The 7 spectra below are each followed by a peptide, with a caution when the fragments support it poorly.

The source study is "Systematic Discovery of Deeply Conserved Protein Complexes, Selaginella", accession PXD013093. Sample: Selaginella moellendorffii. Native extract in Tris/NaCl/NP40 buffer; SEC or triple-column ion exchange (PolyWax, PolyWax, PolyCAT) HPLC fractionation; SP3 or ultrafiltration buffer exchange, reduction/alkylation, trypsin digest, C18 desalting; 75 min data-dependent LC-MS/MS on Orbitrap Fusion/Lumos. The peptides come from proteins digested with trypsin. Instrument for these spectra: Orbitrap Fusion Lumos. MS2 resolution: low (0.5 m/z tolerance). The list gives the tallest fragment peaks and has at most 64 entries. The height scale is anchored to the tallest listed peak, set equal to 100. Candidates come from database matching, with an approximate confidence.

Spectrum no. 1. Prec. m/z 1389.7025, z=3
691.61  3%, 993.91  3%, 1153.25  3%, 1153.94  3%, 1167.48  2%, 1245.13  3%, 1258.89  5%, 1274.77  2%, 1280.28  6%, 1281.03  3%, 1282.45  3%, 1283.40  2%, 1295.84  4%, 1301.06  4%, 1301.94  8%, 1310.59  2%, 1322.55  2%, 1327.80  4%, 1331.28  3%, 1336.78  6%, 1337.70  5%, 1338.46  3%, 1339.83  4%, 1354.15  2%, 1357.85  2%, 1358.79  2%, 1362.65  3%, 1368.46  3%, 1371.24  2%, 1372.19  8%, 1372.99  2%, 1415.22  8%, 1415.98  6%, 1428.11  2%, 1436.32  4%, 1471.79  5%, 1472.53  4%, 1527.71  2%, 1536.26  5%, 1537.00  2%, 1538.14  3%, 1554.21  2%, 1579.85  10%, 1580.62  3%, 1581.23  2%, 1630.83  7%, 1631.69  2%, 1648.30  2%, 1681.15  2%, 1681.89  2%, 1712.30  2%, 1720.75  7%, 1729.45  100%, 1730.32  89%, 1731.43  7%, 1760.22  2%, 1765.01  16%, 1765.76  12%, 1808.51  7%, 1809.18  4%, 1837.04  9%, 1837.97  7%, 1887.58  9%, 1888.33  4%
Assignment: TYQTGSAPTTSEAQ(deam)AIADELFALFVSEEVDKVELLYTK picked at isotope +1
Estimated confidence: 0.60
Neutral mass: 4166.086 Da (M+1 peak)
Labelled peaks:
691.61  3% <none>, 993.91  3% <none>, 1153.25  3% <none>, 1153.94  3% <none>, 1167.48  2% <none>, 1245.13  3% <none>, 1258.89  5% <none>, 1274.77  2% <none>, 1280.28  6% <none>, 1281.03  3% <none>, 1282.45  3% <none>, 1283.40  2% <none>, 1295.84  4% <none>, 1301.06  4% <none>, 1301.94  8% <none>, 1310.59  2% <none>, 1322.55  2% <none>, 1327.80  4% <none>, 1331.28  3% <none>, 1336.78  6% <y11>, 1337.70  5% <y11 iso1>, 1338.46  3% <none>, 1339.83  4% <none>, 1354.15  2% <none>, 1357.85  2% <none>, 1358.79  2% <none>, 1362.65  3% <none>, 1368.46  3% <none>, 1371.24  2% <none>, 1372.19  8% <y24(2+)>, 1372.99  2% <none>, 1415.22  8% <none>, 1415.98  6% <none>, 1428.11  2% <none>, 1436.32  4% <y25(2+)>, 1471.79  5% <none>, 1472.53  4% <none>, 1527.71  2% <none>, 1536.26  5% <y27(2+)>, 1537.00  2% <none>, 1538.14  3% <none>, 1554.21  2% <none>, 1579.85  10% <y28(2+)>, 1580.62  3% <none>, 1581.23  2% <none>, 1630.83  7% <none>, 1631.69  2% <none>, 1648.30  2% <none>, 1681.15  2% <y30(2+)>, 1681.89  2% <none>, 1712.30  2% <none>, 1720.75  7% <none>, 1729.45  100% <y31(2+)>, 1730.32  89% <none>, 1731.43  7% <none>, 1760.22  2% <none>, 1765.01  16% <y32(2+)>, 1765.76  12% <none>, 1808.51  7% <y33(2+)>, 1809.18  4% <none>, 1837.04  9% <y34(2+)>, 1837.97  7% <none>, 1887.58  9% <y35(2+)>, 1888.33  4% <none>

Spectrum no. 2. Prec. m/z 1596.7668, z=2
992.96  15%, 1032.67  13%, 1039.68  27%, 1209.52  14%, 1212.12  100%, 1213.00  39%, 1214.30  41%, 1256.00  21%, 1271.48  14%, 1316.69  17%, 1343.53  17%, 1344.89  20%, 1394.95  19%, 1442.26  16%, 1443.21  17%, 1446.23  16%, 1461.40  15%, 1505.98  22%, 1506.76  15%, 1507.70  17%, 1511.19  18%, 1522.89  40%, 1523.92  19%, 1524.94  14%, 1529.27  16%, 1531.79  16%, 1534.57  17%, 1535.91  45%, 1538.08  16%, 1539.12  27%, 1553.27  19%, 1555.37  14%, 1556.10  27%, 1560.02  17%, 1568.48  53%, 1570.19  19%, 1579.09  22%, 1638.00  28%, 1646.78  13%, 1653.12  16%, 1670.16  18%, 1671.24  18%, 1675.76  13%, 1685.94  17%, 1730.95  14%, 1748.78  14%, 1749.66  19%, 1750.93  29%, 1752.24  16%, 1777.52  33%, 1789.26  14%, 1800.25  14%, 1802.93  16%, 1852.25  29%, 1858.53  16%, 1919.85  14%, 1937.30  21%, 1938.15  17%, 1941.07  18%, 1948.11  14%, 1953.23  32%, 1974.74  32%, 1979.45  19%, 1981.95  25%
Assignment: KIEDAVEQTIQWLDQNQLGEADEFEDK picked at isotope +1
Estimated confidence: 0.40
Neutral mass: 3191.519 Da (M+1 peak)
Labelled peaks:
992.96  15% <none>, 1032.67  13% <none>, 1039.68  27% <y9>, 1209.52  14% <none>, 1212.12  100% <none>, 1213.00  39% <none>, 1214.30  41% <none>, 1256.00  21% <b11>, 1271.48  14% <none>, 1316.69  17% <none>, 1343.53  17% <none>, 1344.89  20% <none>, 1394.95  19% <y12>, 1442.26  16% <none>, 1443.21  17% <none>, 1446.23  16% <none>, 1461.40  15% <none>, 1505.98  22% <none>, 1506.76  15% <none>, 1507.70  17% <none>, 1511.19  18% <none>, 1522.89  40% <y13>, 1523.92  19% <y13 iso1>, 1524.94  14% <none>, 1529.27  16% <none>, 1531.79  16% <none>, 1534.57  17% <none>, 1535.91  45% <none>, 1538.08  16% <b13-NH3>, 1539.12  27% <none>, 1553.27  19% <none>, 1555.37  14% <none>, 1556.10  27% <none>, 1560.02  17% <none>, 1568.48  53% <none>, 1570.19  19% <none>, 1579.09  22% <none>, 1638.00  28% <y14>, 1646.78  13% <none>, 1653.12  16% <b14-NH3>, 1670.16  18% <b14>, 1671.24  18% <b14 iso1>, 1675.76  13% <none>, 1685.94  17% <none>, 1730.95  14% <none>, 1748.78  14% <none>, 1749.66  19% <none>, 1750.93  29% <y15>, 1752.24  16% <none>, 1777.52  33% <none>, 1789.26  14% <none>, 1800.25  14% <none>, 1802.93  16% <none>, 1852.25  29% <none>, 1858.53  16% <none>, 1919.85  14% <none>, 1937.30  21% <y16>, 1938.15  17% <y16 iso1>, 1941.07  18% <none>, 1948.11  14% <none>, 1953.23  32% <none>, 1974.74  32% <none>, 1979.45  19% <none>, 1981.95  25% <none>

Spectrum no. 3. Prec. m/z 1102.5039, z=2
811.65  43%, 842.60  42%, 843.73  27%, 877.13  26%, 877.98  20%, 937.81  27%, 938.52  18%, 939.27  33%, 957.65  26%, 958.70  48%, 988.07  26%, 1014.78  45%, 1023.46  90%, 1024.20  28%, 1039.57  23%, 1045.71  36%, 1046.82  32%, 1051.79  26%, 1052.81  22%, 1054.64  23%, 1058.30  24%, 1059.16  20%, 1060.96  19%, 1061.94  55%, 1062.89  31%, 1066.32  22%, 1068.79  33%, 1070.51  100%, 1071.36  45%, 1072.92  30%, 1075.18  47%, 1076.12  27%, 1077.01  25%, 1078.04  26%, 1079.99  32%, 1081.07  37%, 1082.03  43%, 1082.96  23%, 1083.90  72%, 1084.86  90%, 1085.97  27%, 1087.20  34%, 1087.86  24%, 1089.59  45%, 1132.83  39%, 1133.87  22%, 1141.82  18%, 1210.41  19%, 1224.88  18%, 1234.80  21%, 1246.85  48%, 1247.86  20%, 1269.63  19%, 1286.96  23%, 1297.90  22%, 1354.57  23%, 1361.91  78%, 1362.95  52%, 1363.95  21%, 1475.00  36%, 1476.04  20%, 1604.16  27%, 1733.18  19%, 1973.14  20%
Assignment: TGPSQEEIDNSSFSM(ox)VFVGR picked at isotope +1
Estimated confidence: 0.99
Explained intensity: 31%
Backbone bonds with an ion: 9 of 19
Neutral mass: 2202.993 Da (M+1 peak)
Residues whose order the peaks leave open: P3-E7, S14-R20
Labelled peaks:
811.65  43% <y7>, 842.60  42% <b8>, 843.73  27% <b8 iso1>, 877.13  26% <none>, 877.98  20% <none>, 937.81  27% <none>, 938.52  18% <none>, 939.27  33% <none>, 957.65  26% <b9>, 958.70  48% <y8>, 988.07  26% <none>, 1014.78  45% <none>, 1023.46  90% <y18(2+)>, 1024.20  28% <none>, 1039.57  23% <none>, 1045.71  36% <y9>, 1046.82  32% <none>, 1051.79  26% <y19(2+)>, 1052.81  22% <none>, 1054.64  23% <b10-NH3>, 1058.30  24% <none>, 1059.16  20% <none>, 1060.96  19% <none>, 1061.94  55% <none>, 1062.89  31% <none>, 1066.32  22% <none>, 1068.79  33% <none>, 1070.51  100% <none>, 1071.36  45% <none>, 1072.92  30% <none>, 1075.18  47% <none>, 1076.12  27% <none>, 1077.01  25% <none>, 1078.04  26% <none>, 1079.99  32% <none>, 1081.07  37% <none>, 1082.03  43% <none>, 1082.96  23% <none>, 1083.90  72% <none>, 1084.86  90% <none>, 1085.97  27% <none>, 1087.20  34% <none>, 1087.86  24% <none>, 1089.59  45% <none>, 1132.83  39% <y10>, 1133.87  22% <y10 iso1>, 1141.82  18% <none>, 1210.41  19% <none>, 1224.88  18% <none>, 1234.80  21% <none>, 1246.85  48% <y11>, 1247.86  20% <y11 iso1>, 1269.63  19% <none>, 1286.96  23% <none>, 1297.90  22% <none>, 1354.57  23% <none>, 1361.91  78% <y12>, 1362.95  52% <y12 iso1>, 1363.95  21% <none>, 1475.00  36% <y13>, 1476.04  20% <y13 iso1>, 1604.16  27% <none>, 1733.18  19% <none>, 1973.14  20% <none>

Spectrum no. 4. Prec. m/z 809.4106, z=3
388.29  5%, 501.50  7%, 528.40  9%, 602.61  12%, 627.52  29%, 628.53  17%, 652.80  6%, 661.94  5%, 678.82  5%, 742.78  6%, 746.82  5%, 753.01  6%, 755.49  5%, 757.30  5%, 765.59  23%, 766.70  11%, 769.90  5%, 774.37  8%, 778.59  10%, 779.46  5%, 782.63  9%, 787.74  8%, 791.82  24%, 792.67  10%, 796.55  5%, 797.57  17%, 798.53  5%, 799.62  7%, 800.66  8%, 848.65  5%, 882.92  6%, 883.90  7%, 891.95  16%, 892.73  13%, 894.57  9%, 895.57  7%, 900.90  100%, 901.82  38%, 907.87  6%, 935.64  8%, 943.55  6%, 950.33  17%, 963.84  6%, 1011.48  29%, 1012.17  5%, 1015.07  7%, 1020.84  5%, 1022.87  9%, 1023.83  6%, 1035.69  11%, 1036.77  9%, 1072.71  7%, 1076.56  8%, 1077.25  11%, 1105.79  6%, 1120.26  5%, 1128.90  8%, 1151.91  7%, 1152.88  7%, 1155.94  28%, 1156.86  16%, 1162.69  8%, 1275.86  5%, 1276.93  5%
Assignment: AVIDEVPW(diox)YGLEQEYTLLQK
Estimated confidence: 0.45
Runners-up: AVIDEVPW(diox)YGIEQEYTLLQK [0.45]
Neutral mass: 2425.210 Da
Labelled peaks for the first candidate:
388.29  5% <y3>, 501.50  7% <y4>, 528.40  9% <b5>, 602.61  12% <y5>, 627.52  29% <b6>, 628.53  17% <none>, 652.80  6% <none>, 661.94  5% <none>, 678.82  5% <none>, 742.78  6% <none>, 746.82  5% <none>, 753.01  6% <none>, 755.49  5% <none>, 757.30  5% <none>, 765.59  23% <y6>, 766.70  11% <y6 iso1>, 769.90  5% <none>, 774.37  8% <none>, 778.59  10% <none>, 779.46  5% <none>, 782.63  9% <none>, 787.74  8% <none>, 791.82  24% <none>, 792.67  10% <none>, 796.55  5% <none>, 797.57  17% <none>, 798.53  5% <none>, 799.62  7% <none>, 800.66  8% <none>, 848.65  5% <none>, 882.92  6% <none>, 883.90  7% <none>, 891.95  16% <none>, 892.73  13% <none>, 894.57  9% <y7>, 895.57  7% <none>, 900.90  100% <y14(2+)>, 901.82  38% <none>, 907.87  6% <none>, 935.64  8% <none>, 943.55  6% <none>, 950.33  17% <y15(2+)>, 963.84  6% <none>, 1011.48  29% <none>, 1012.17  5% <none>, 1015.07  7% <none>, 1020.84  5% <none>, 1022.87  9% <y8>, 1023.83  6% <y8 iso1>, 1035.69  11% <none>, 1036.77  9% <none>, 1072.71  7% <none>, 1076.56  8% <none>, 1077.25  11% <none>, 1105.79  6% <b9>, 1120.26  5% <none>, 1128.90  8% <y18(2+)>, 1151.91  7% <y9>, 1152.88  7% <none>, 1155.94  28% <none>, 1156.86  16% <none>, 1162.69  8% <b10>, 1275.86  5% <b11>, 1276.93  5% <none>

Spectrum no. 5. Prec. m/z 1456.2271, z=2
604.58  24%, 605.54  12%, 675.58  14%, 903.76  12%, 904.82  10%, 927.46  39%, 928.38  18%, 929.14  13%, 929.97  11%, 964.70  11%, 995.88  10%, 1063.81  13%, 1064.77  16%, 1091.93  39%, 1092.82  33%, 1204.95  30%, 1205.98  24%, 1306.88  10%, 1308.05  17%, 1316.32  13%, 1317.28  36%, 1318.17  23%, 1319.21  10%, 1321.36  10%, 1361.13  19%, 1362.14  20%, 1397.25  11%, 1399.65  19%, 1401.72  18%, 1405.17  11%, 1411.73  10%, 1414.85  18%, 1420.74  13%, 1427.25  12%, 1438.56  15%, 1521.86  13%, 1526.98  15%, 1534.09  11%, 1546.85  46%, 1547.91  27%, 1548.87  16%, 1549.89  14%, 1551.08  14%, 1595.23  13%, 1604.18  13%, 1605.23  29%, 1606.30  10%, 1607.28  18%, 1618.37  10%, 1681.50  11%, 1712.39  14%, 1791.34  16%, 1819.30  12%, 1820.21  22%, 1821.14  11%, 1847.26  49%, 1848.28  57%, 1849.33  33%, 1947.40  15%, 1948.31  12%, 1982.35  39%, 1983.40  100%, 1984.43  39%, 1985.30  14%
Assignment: VAEALEYGMVGWNEGVISTEVAPFGGVK picked at isotope +2
Estimated confidence: 0.65
Neutral mass: 2910.440 Da (M+2 peak)
Labelled peaks:
604.58  24% <y6>, 605.54  12% <y6 iso1>, 675.58  14% <y7>, 903.76  12% <y9>, 904.82  10% <none>, 927.46  39% <none>, 928.38  18% <none>, 929.14  13% <none>, 929.97  11% <none>, 964.70  11% <b9>, 995.88  10% <none>, 1063.81  13% <b10>, 1064.77  16% <none>, 1091.93  39% <y11>, 1092.82  33% <y11 iso1>, 1204.95  30% <y12>, 1205.98  24% <y12 iso1>, 1306.88  10% <b12>, 1308.05  17% <none>, 1316.32  13% <none>, 1317.28  36% <none>, 1318.17  23% <none>, 1319.21  10% <none>, 1321.36  10% <none>, 1361.13  19% <y14>, 1362.14  20% <none>, 1397.25  11% <none>, 1399.65  19% <none>, 1401.72  18% <none>, 1405.17  11% <none>, 1411.73  10% <none>, 1414.85  18% <none>, 1420.74  13% <b13>, 1427.25  12% <none>, 1438.56  15% <none>, 1521.86  13% <none>, 1526.98  15% <none>, 1534.09  11% <none>, 1546.85  46% <none>, 1547.91  27% <none>, 1548.87  16% <none>, 1549.89  14% <none>, 1551.08  14% <none>, 1595.23  13% <none>, 1604.18  13% <y16>, 1605.23  29% <none>, 1606.30  10% <none>, 1607.28  18% <none>, 1618.37  10% <none>, 1681.50  11% <none>, 1712.39  14% <none>, 1791.34  16% <none>, 1819.30  12% <b17>, 1820.21  22% <none>, 1821.14  11% <none>, 1847.26  49% <y18>, 1848.28  57% <y18 iso1>, 1849.33  33% <none>, 1947.40  15% <none>, 1948.31  12% <none>, 1982.35  39% <none>, 1983.40  100% <none>, 1984.43  39% <none>, 1985.30  14% <none>

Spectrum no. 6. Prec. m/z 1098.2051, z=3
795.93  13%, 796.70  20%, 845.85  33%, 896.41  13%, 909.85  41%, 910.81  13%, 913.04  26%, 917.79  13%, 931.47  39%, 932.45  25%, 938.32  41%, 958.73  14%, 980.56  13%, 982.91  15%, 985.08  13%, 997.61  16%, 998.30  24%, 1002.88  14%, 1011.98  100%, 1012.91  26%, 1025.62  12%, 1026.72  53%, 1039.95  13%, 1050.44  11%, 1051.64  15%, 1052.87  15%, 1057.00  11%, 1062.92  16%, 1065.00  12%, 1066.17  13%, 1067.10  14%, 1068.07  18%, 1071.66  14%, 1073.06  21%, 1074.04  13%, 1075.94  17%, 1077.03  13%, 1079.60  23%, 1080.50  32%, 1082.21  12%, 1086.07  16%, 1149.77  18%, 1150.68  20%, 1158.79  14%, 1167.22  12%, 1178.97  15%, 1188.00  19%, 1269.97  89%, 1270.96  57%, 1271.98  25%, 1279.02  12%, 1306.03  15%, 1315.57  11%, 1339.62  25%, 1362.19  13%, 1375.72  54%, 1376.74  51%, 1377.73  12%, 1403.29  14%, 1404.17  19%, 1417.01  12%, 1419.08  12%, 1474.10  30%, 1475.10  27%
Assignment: VDATVEHDLSQ(deam)EHEVQGFPTIFFFVDGVK picked at isotope +1
Estimated confidence: 0.40
Runners-up: VDATVEHDLSQEHEVQ(deam)GFPTIFFFVDGVK picked at isotope +1 [0.25]; VDATVEHDLSQEHEVQGFPTIFFFVDGVK picked at isotope +2 [0.05]
Neutral mass: 3291.593 Da (M+1 peak)
Labelled peaks for the first candidate:
795.93  13% <none>, 796.70  20% <b14(2+)>, 845.85  33% <b15(2+)>, 896.41  13% <none>, 909.85  41% <b16(2+)>, 910.81  13% <none>, 913.04  26% <none>, 917.79  13% <none>, 931.47  39% <none>, 932.45  25% <none>, 938.32  41% <b17(2+)>, 958.73  14% <none>, 980.56  13% <b9>, 982.91  15% <none>, 985.08  13% <none>, 997.61  16% <none>, 998.30  24% <none>, 1002.88  14% <none>, 1011.98  100% <b18(2+)>, 1012.91  26% <none>, 1025.62  12% <none>, 1026.72  53% <y27(3+)>, 1039.95  13% <none>, 1050.44  11% <none>, 1051.64  15% <none>, 1052.87  15% <none>, 1057.00  11% <none>, 1062.92  16% <none>, 1065.00  12% <none>, 1066.17  13% <none>, 1067.10  14% <none>, 1068.07  18% <none>, 1071.66  14% <y9>, 1073.06  21% <none>, 1074.04  13% <none>, 1075.94  17% <none>, 1077.03  13% <none>, 1079.60  23% <none>, 1080.50  32% <none>, 1082.21  12% <none>, 1086.07  16% <none>, 1149.77  18% <none>, 1150.68  20% <none>, 1158.79  14% <none>, 1167.22  12% <none>, 1178.97  15% <none>, 1188.00  19% <none>, 1269.97  89% <none>, 1270.96  57% <none>, 1271.98  25% <none>, 1279.02  12% <none>, 1306.03  15% <none>, 1315.57  11% <none>, 1339.62  25% <none>, 1362.19  13% <none>, 1375.72  54% <none>, 1376.74  51% <none>, 1377.73  12% <none>, 1403.29  14% <none>, 1404.17  19% <none>, 1417.01  12% <none>, 1419.08  12% <none>, 1474.10  30% <none>, 1475.10  27% <none>

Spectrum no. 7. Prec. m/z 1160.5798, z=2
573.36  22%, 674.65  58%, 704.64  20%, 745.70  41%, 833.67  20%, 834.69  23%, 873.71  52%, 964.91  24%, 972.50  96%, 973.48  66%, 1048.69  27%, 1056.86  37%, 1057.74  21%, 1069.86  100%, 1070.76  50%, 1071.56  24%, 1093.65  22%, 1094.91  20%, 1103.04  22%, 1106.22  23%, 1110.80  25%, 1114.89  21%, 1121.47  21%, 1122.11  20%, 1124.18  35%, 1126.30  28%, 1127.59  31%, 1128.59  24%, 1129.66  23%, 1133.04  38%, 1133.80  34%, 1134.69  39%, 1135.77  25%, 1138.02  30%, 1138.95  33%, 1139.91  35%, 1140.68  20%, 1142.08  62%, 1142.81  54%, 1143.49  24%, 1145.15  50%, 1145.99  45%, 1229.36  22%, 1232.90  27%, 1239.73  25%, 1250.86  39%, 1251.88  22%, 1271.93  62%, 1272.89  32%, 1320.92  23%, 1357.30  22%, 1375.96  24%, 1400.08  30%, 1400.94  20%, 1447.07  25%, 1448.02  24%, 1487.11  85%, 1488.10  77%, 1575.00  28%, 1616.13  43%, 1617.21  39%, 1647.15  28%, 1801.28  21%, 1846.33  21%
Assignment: EYVQALESQDSPVQASIADLR picked at isotope +1
Estimated confidence: 0.99
Explained intensity: 42%
Backbone bonds with an ion: 9 of 20
Organism: Selaginella moellendorffii
Neutral mass: 2319.145 Da (M+1 peak)
Residues whose order the peaks leave open: E1-V3, Q4-L6, D10-S11, P12-V13, S16-R21
Labelled peaks:
573.36  22% <b5-H2O>, 674.65  58% <y6>, 704.64  20% <b6>, 745.70  41% <y7>, 833.67  20% <b7>, 834.69  23% <none>, 873.71  52% <y8>, 964.91  24% <y18(2+)>, 972.50  96% <none>, 973.48  66% <none>, 1048.69  27% <b9>, 1056.86  37% <none>, 1057.74  21% <none>, 1069.86  100% <y10>, 1070.76  50% <y10 iso1>, 1071.56  24% <none>, 1093.65  22% <none>, 1094.91  20% <none>, 1103.04  22% <none>, 1106.22  23% <none>, 1110.80  25% <none>, 1114.89  21% <none>, 1121.47  21% <none>, 1122.11  20% <none>, 1124.18  35% <none>, 1126.30  28% <none>, 1127.59  31% <none>, 1128.59  24% <none>, 1129.66  23% <none>, 1133.04  38% <none>, 1133.80  34% <none>, 1134.69  39% <none>, 1135.77  25% <none>, 1138.02  30% <none>, 1138.95  33% <none>, 1139.91  35% <none>, 1140.68  20% <none>, 1142.08  62% <none>, 1142.81  54% <none>, 1143.49  24% <none>, 1145.15  50% <none>, 1145.99  45% <none>, 1229.36  22% <none>, 1232.90  27% <none>, 1239.73  25% <none>, 1250.86  39% <b11>, 1251.88  22% <b11 iso1>, 1271.93  62% <y12>, 1272.89  32% <y12 iso1>, 1320.92  23% <none>, 1357.30  22% <none>, 1375.96  24% <none>, 1400.08  30% <y13>, 1400.94  20% <y13 iso1>, 1447.07  25% <b13>, 1448.02  24% <b13 iso1>, 1487.11  85% <y14>, 1488.10  77% <y14 iso1>, 1575.00  28% <b14>, 1616.13  43% <y15>, 1617.21  39% <y15 iso1>, 1647.15  28% <none>, 1801.28  21% <none>, 1846.33  21% <none>